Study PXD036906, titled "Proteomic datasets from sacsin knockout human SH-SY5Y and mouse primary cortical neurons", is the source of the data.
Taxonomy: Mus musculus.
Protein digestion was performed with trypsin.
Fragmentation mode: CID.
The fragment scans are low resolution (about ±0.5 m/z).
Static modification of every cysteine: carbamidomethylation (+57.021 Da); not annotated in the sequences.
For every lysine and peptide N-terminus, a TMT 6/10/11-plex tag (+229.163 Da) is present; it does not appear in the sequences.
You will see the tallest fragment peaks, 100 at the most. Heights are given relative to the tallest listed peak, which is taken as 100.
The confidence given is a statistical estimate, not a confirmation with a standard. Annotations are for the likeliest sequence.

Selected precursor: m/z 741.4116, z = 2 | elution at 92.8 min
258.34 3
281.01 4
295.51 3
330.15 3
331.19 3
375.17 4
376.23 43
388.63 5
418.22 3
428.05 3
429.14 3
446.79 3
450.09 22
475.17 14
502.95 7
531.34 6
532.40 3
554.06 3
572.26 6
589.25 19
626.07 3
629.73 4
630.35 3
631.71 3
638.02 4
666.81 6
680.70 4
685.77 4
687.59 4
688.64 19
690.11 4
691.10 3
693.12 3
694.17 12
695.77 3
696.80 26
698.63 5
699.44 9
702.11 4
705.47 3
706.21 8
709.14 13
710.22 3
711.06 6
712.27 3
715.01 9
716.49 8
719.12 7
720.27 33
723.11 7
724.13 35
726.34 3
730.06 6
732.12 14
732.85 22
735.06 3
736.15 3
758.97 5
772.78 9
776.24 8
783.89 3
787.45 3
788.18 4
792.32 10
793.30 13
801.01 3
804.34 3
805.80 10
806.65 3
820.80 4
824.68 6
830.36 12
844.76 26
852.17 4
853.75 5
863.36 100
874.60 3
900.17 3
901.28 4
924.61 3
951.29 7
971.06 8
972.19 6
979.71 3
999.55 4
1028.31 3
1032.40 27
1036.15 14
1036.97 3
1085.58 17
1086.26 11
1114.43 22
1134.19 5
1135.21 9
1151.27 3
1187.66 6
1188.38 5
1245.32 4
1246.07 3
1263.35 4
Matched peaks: 450.09 -> y3, 331.19 -> b1, 418.22 -> b2, 531.34 -> b3, 630.35 -> b4, 804.34 -> b6, 1032.40 -> b8, 699.44 -> b5-H2O
Putative peptide: TSIVSSLDFQR
Match probability: 90%
Molecular formula: C62[13C]4H109N16[15N]O21
Calculated monoisotopic mass: 1480.8088 Da
Matched intensity: 9%
Bond coverage: 6 of 10
Order not shown by the fragments: L7-D8, F9-R11